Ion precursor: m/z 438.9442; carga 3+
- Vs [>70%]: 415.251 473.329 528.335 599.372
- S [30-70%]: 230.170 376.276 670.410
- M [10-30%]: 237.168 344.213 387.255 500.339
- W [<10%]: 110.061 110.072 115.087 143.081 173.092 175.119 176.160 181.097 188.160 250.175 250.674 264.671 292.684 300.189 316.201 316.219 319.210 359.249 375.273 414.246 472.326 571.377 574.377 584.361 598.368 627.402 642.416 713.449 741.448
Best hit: [TMT6plex]-NALAAATPK[TMT6plex] (confidence 99%)
Modified residues: a TMT 6/10/11-plex tag on the N-terminus and a TMT 6/10/11-plex tag on K9
Mass error: +2.7 ppm
Share of listed intensity explained: 92%
Bonds covered: 8 of 8
Protein: Nascent polypeptide-associated complex subunit alpha, muscle-specific form (Naca, P70670)
Position in protein: 876-884
Stretches of unproven order: none
Peak annotations: 115.087 = internal AA-28 | 143.081 = internal AA | 173.092 = internal AT | 230.170 = cleaved tag | 237.168 = y2(2+) | 316.219 = a1 | 344.213 = b1 | 359.249 = y1-17 | 376.276 = y1 | 387.255 = a2 | 415.251 = b2 | 473.329 = y2 | 500.339 = a3 | 528.335 = b3 | 571.377 = a4 | 574.377 = y3 | 599.372 = b4 | 627.402 = y4-18 | 642.416 = a5 | 670.410 = b5 | 713.449 = a6 | 741.448 = b6

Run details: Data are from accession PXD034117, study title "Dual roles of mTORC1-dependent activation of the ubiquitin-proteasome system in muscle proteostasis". Organism: Mus musculus. Sample details: material: skeletal muscle. Proteins were subjected to digestion with trypsin. The mass spectrometer was Q Exactive HF.